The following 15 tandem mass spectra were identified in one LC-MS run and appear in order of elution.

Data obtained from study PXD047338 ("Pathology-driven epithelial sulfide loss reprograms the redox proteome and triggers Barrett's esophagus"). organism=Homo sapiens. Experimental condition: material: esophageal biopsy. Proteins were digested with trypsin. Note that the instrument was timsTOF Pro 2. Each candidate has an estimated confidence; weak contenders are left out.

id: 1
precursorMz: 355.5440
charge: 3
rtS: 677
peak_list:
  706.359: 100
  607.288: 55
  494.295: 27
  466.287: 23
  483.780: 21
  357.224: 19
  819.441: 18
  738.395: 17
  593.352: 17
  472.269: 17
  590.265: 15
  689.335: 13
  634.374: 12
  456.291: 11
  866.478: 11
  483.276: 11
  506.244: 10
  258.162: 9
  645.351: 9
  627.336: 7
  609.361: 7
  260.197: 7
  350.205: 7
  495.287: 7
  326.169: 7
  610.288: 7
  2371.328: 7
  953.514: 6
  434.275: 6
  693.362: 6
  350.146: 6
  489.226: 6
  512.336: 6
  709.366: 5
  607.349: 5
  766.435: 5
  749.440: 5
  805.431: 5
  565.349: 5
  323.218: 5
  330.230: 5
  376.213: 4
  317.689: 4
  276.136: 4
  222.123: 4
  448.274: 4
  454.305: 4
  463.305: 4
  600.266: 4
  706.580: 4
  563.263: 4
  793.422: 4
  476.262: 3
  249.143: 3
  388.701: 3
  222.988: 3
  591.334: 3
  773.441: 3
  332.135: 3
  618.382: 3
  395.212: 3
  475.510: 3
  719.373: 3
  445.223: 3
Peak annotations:
260.20	y2
472.27	y4
866.48	y7
483.28	y8²⁺
456.29	b4
593.35	b5
805.43	b7
591.33	y5-H2O
Best candidate: VVTRHPDLK, 90%
Monoisotopic mass: 1063.6138 Da
Taxon: Homo sapiens

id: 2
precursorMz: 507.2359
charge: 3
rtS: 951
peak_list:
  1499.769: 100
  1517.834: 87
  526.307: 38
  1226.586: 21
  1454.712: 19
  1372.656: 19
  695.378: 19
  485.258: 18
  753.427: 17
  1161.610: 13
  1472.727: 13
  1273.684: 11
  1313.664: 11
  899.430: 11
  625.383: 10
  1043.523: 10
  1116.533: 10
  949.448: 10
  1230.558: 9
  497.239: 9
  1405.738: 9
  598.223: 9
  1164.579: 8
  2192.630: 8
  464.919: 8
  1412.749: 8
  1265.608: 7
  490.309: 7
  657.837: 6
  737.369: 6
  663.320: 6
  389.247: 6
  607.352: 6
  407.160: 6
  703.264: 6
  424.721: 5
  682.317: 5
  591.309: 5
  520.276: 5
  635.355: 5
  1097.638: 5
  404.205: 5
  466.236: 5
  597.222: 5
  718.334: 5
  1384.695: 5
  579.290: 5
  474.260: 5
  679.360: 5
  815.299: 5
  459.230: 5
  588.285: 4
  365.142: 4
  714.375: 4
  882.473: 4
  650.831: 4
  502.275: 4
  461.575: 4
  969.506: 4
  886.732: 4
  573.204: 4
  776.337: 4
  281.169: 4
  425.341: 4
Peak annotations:
389.25	y3
526.31	y4
625.38	y5
753.43	y6
882.47	y7
969.51	y8
485.26	y8²⁺
1116.53	y9
1372.66	y11
607.35	y5-H2O
1226.59	y10-H2O
703.26	b6-CH4SO
466.24	int(QVHT)
Best candidate: M(+15.99)QQM(+15.99)SEQVHTLR, 99%
Monoisotopic mass: 1518.6919 Da
Taxon: Homo sapiens

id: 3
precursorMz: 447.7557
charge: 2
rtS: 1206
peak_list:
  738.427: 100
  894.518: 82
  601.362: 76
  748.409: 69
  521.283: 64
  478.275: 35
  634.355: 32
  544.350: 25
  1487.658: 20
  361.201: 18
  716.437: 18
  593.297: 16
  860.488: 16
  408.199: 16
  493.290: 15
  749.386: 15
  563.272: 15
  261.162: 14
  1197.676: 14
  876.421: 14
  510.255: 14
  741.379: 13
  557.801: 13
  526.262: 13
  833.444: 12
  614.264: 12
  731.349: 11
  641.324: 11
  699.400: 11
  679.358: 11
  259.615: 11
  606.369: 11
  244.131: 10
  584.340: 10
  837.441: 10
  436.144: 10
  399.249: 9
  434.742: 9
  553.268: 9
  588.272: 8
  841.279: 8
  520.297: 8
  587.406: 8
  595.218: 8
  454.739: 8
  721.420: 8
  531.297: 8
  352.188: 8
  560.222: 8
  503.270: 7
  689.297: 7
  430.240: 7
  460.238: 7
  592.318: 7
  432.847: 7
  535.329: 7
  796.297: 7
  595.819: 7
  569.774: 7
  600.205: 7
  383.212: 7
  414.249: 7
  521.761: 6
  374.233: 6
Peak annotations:
374.23	y3
544.35	y5
601.36	y6
738.43	y7
408.20	b5
521.28	b6
634.36	b7
748.41	b8
244.13	y2-NH3
584.34	y6-NH3
361.20	y7-NH3²⁺
503.27	b6-H2O
493.29	a6
606.37	a7
894.52	prec
Best candidate: GVHGGLINK, 98%
Monoisotopic mass: 893.5083 Da

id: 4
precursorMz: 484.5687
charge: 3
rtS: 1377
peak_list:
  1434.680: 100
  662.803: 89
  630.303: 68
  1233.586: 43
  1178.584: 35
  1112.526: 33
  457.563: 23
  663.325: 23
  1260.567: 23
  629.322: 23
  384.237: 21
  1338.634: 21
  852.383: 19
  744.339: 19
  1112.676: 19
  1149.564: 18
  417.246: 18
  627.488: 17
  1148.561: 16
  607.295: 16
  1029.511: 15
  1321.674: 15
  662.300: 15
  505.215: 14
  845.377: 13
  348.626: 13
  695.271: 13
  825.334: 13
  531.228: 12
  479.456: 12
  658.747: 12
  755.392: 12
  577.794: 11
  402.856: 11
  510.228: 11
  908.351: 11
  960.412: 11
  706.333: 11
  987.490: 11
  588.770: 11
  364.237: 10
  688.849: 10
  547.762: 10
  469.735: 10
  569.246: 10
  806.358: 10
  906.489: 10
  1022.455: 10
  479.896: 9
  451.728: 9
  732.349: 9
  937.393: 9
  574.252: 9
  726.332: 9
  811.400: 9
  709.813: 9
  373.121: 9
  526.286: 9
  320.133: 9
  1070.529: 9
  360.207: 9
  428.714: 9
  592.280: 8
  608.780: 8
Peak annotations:
417.25	y3
629.32	y5
744.34	y6
1029.51	y8
588.77	y9²⁺
662.30	y10²⁺
726.33	y6-H2O
1112.53	y9-CH4SO
630.30	y10-CH4SO²⁺
806.36	b6-NH3
1260.57	b10-NH3
Best candidate: KFM(+15.99)ERDPDELR, 90%
Monoisotopic mass: 1450.6875 Da
Taxon: Homo sapiens

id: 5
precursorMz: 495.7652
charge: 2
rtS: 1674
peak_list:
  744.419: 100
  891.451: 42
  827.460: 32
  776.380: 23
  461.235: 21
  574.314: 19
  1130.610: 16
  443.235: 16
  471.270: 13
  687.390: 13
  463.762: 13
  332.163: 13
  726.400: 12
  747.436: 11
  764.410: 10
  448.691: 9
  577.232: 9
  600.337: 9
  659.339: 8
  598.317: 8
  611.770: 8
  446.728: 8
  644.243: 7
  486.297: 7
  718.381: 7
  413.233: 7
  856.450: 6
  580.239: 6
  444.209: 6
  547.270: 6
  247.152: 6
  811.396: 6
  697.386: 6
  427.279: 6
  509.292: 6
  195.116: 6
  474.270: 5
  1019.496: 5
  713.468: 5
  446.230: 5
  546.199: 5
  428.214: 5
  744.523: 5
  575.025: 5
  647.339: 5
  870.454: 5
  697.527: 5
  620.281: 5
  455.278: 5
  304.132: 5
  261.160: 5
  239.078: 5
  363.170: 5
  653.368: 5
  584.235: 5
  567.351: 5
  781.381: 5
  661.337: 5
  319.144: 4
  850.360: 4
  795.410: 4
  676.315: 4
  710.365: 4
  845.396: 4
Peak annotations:
461.24	y4
574.31	y5
687.39	y6
744.42	y7
891.45	y8
446.23	y8²⁺
304.13	b3
659.34	b6
444.21	y4-NH3
726.40	y7-H2O
827.46	y8-CH4SO
463.76	prec-CH4SO²⁺
413.23	int(GLIE)
Best candidate: VM(+15.99)GLIEGQK, 99%
Monoisotopic mass: 989.5216 Da
Taxon: Homo sapiens

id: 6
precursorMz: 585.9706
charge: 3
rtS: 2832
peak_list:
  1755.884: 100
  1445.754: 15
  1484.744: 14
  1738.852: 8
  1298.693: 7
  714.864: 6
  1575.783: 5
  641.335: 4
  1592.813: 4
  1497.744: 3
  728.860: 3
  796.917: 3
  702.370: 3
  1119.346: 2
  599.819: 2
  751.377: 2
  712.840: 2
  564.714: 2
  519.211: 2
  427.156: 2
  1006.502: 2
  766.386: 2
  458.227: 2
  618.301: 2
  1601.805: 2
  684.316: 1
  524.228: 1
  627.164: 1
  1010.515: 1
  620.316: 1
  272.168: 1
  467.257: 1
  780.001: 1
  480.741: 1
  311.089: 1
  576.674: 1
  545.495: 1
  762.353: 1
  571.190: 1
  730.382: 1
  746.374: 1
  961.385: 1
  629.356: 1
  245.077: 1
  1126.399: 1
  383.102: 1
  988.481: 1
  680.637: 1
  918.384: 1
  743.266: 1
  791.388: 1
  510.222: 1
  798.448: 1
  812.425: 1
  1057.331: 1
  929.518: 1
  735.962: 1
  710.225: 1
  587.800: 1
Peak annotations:
272.17	y2
458.23	y4
1298.69	y12
1445.75	y13
1592.81	y14
796.92	y14²⁺
988.48	b8
1484.74	b13
791.39	b14²⁺
751.38	y7-NH3
714.86	y13-NH3²⁺
1575.78	y14-NH3
641.34	b11-NH3²⁺
1755.88	prec
Best candidate: YFFTSVSRPGRGEPR, 99%
Monoisotopic mass: 1754.8853 Da
Taxon: Homo sapiens

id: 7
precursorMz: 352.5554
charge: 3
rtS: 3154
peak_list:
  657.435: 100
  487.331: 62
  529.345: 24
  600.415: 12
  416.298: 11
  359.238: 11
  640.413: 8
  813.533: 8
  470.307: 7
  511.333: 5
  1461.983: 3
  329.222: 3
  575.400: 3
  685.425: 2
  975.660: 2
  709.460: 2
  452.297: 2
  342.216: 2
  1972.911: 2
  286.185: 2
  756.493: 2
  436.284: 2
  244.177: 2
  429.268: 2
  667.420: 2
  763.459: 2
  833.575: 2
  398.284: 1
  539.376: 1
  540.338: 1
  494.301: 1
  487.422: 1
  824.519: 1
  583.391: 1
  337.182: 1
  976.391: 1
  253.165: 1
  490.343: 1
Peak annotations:
416.30	y3
487.33	y4
600.42	y5
657.44	y6
329.22	y6²⁺
813.53	y8
286.19	y2-NH3
398.28	y3-H2O
470.31	y4-NH3
583.39	y5-NH3
640.41	y6-NH3
Best candidate: ELGVGIALRK, 99%
Monoisotopic mass: 1054.6499 Da
Taxon: Homo sapiens

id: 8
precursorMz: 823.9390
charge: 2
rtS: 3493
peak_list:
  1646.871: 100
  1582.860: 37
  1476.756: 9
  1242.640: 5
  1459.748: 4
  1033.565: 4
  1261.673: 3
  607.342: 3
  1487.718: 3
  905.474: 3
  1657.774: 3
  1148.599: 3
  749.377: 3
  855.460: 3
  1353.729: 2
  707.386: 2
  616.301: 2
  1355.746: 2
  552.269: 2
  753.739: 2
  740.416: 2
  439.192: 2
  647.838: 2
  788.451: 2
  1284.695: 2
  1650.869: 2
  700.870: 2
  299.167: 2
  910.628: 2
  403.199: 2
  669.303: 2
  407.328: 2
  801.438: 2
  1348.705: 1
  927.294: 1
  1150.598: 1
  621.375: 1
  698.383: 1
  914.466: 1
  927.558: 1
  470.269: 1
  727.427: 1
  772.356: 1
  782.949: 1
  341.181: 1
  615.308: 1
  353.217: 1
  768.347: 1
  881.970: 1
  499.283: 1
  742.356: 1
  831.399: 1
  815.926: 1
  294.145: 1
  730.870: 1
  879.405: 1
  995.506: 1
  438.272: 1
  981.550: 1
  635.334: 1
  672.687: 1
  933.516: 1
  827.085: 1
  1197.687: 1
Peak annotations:
294.15	y2
635.33	y5
905.47	y8
1033.57	y9
1148.60	y10
1261.67	y11
1348.71	y12
1476.76	y13
299.17	b3
499.28	b5
1353.73	b13
727.43	y7-CH4SO
1459.75	y13-NH3
995.51	b10-NH3
1646.87	prec
Best candidate: AVQSLDKNGVDLLM(+15.99)K, 90%
Monoisotopic mass: 1645.8709 Da
Taxon: Homo sapiens

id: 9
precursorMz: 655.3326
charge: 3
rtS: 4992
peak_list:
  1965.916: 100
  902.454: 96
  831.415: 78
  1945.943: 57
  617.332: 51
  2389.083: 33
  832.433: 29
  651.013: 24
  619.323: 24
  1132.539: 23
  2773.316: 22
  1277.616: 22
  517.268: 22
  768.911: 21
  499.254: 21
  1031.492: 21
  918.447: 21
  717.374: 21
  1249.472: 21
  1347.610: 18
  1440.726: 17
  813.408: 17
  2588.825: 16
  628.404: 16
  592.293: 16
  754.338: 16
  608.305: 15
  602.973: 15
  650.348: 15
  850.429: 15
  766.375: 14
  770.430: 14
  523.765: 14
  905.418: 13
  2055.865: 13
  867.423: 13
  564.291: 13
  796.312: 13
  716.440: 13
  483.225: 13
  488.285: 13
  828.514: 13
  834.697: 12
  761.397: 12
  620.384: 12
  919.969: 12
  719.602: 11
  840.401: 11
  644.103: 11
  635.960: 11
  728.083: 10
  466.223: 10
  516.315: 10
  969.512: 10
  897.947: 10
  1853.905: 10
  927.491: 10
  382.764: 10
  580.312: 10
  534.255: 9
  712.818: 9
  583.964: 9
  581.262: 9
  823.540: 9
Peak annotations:
488.29	y4
831.42	y7
902.45	y8
1031.49	y9
1132.54	y10
761.40	b6
832.43	b7
813.41	y7-H2O
Best candidate: M(+15.99)KLQPFATEADVEEALR, 90%
Monoisotopic mass: 1962.9721 Da
Taxon: Homo sapiens

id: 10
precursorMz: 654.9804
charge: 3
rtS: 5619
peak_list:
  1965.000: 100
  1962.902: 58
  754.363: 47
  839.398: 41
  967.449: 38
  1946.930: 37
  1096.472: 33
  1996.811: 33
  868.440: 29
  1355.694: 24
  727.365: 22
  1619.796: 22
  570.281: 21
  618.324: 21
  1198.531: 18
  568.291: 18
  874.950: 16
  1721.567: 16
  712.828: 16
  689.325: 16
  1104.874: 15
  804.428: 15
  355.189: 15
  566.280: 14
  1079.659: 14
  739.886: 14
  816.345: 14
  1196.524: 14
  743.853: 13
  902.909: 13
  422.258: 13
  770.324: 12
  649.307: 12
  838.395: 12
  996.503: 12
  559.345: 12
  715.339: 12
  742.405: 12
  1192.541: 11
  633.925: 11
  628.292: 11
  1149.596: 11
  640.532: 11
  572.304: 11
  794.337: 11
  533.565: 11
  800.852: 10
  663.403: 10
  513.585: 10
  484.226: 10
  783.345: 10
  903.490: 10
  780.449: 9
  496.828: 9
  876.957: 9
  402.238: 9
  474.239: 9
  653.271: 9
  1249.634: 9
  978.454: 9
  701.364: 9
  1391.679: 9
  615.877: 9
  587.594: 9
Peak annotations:
568.29	y4
754.36	y5
996.50	y7
838.40	b8
967.45	b9
484.23	b9²⁺
1096.47	b10
1192.54	b11-NH3
689.33	b12-H2O²⁺
649.31	prec-NH3³⁺
Best candidate: IGLHSDSQEELWM(+15.99)FVR, 90%
Monoisotopic mass: 1961.9305 Da
Taxon: Homo sapiens

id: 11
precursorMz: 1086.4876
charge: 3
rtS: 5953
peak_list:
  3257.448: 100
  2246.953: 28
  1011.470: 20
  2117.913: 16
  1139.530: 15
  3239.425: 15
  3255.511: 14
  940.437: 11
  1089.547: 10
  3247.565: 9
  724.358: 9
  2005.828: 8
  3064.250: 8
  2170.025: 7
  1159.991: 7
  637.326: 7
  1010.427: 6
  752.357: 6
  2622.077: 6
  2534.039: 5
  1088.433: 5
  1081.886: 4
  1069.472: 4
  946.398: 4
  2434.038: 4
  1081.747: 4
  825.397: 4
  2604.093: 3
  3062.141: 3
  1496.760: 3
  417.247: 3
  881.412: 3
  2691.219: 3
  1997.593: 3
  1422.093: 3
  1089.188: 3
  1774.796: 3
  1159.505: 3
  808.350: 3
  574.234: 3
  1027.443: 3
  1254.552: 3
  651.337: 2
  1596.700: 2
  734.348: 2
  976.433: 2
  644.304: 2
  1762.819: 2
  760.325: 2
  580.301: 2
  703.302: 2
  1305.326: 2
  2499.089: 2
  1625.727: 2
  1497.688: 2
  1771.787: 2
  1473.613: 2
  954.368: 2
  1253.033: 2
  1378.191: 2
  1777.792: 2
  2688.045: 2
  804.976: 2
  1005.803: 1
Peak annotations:
417.25	y3
580.30	y4
637.33	y5
724.36	y6
825.40	y7
940.44	y8
1011.47	y9
1139.53	y10
1625.73	y14
752.36	b6
881.41	b7
760.33	b13²⁺
2005.83	b17
2246.95	b19
1159.51	b20²⁺
2534.04	b22
976.43	y18-H2O²⁺
734.35	b6-H2O
808.35	b14-NH3²⁺
2604.09	b23-NH3
Best candidate: EIM(+15.99)KAYEEDYGSSLEEDIQADTSGYLER, 90%
Monoisotopic mass: 3256.4242 Da

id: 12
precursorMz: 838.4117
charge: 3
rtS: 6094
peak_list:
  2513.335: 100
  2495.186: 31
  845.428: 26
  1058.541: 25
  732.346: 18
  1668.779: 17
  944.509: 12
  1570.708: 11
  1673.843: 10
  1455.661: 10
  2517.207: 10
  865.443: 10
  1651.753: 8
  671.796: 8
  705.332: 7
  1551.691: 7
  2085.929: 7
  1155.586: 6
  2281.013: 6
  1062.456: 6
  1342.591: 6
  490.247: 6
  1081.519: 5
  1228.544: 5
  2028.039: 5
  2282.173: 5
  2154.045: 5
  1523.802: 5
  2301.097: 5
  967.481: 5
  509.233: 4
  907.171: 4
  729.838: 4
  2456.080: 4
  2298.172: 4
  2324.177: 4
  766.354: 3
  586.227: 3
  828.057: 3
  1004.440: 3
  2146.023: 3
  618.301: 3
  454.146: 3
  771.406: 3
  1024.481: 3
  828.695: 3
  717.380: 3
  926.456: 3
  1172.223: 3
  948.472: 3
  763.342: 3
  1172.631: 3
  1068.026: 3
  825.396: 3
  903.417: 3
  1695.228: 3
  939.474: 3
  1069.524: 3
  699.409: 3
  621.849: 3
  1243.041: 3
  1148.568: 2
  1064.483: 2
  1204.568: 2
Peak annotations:
618.30	y6
732.35	y7
845.43	y8
944.51	y9
1058.54	y10
509.23	b4
865.44	b7
1081.52	b9
1228.54	b10
1342.59	b11
671.80	b11²⁺
1455.66	b12
1668.78	b14
948.47	b16²⁺
1068.03	y19-NH3²⁺
1064.48	b9-NH3
1551.69	b13-H2O
1651.75	b14-NH3
Best candidate: DVFFKEVTDM(+15.99)NLNVINEGGIDK, 90%
Monoisotopic mass: 2512.2156 Da
Taxon: Homo sapiens

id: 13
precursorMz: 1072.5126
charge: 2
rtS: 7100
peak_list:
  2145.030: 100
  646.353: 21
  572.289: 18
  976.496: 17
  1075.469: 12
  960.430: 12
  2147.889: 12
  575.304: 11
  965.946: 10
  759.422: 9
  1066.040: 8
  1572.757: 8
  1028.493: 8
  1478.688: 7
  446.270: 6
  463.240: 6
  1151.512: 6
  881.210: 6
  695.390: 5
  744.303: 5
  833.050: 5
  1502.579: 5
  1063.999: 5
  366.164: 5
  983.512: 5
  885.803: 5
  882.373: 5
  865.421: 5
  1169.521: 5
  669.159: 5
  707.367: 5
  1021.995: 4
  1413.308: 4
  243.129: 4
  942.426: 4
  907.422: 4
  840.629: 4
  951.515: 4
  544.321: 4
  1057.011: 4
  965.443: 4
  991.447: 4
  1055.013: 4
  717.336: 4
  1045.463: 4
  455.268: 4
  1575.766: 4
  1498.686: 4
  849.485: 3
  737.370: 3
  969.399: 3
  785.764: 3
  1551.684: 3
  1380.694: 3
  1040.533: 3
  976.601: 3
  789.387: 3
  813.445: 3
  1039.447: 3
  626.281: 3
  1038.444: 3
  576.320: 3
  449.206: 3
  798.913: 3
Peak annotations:
446.27	y4
575.30	y5
646.35	y6
759.42	y7
1572.76	y14
965.44	y17²⁺
1022.00	y18²⁺
572.29	b5
882.37	b7
969.40	b8
1169.52	b10
1498.69	b13
717.34	b6-H2O
1038.44	b9-H2O
1151.51	b10-H2O
1551.68	b14-H2O
1064.00	prec-NH3²⁺
1039.45	b9-H2O 13C
Best candidate: TIEEVYM(+15.99)SSIESLAEVTAR, 90%
Monoisotopic mass: 2143.0355 Da
Taxon: Homo sapiens

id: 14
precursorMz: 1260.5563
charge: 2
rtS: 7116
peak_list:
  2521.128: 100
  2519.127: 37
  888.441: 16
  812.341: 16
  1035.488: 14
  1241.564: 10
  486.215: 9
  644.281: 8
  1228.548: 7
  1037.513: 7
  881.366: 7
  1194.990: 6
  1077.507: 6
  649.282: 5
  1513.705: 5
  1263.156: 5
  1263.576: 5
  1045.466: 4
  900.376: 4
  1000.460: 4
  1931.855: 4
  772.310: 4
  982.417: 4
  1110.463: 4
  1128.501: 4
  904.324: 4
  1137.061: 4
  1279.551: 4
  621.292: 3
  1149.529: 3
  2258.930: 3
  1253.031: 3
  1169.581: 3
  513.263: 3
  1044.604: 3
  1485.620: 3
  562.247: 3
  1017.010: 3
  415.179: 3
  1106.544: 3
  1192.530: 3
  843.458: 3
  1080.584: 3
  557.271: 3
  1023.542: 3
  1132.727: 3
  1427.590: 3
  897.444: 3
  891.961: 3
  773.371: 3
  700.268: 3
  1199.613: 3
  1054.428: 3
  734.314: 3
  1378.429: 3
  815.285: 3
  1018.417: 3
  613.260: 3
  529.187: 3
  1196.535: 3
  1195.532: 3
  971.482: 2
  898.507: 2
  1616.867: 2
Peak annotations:
888.44	y8
1035.49	y9
1279.55	y11
486.22	b4
649.28	b5
812.34	b6
1128.50	b9
1241.56	b10
1485.62	b12
773.37	y7-H2O
971.48	y9-CH4SO
881.37	b7-H2O
982.42	b8-H2O
1110.46	b9-H2O
2258.93	b19-NH3
Best candidate: DIEQYYSTQIDEM(+15.99)PM(+15.99)NVADLI, 90%
Monoisotopic mass: 2519.1084 Da
Taxon: Homo sapiens

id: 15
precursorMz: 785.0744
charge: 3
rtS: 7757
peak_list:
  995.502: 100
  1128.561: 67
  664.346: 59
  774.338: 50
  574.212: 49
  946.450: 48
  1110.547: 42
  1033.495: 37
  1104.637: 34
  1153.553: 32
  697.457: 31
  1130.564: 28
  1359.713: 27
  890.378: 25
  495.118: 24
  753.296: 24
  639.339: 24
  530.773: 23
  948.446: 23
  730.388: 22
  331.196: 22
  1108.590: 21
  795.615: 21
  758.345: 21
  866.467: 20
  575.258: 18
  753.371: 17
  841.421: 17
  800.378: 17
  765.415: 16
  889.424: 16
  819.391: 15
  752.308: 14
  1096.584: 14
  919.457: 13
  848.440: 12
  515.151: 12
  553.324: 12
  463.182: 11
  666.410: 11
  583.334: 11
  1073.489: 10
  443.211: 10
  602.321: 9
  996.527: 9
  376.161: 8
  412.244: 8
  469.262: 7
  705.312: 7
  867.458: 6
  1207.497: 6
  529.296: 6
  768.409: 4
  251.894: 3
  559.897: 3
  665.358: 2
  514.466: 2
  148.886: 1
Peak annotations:
331.20	y3
765.42	y7
866.47	y8
995.50	y9
1108.59	y10
768.41	y15²⁺
602.32	b5
889.42	b8
946.45	b9
848.44	y8-H2O
639.34	y12-NH3²⁺
867.46	y17-H2O²⁺
800.38	b7-H2O
1128.56	b11-H2O
463.18	int(DM(+15.99)LS)
Best candidate: LIDM(+15.99)LSEAGLSVIETTSFVSPK, 90%
Monoisotopic mass: 2352.2134 Da
Taxon: Homo sapiens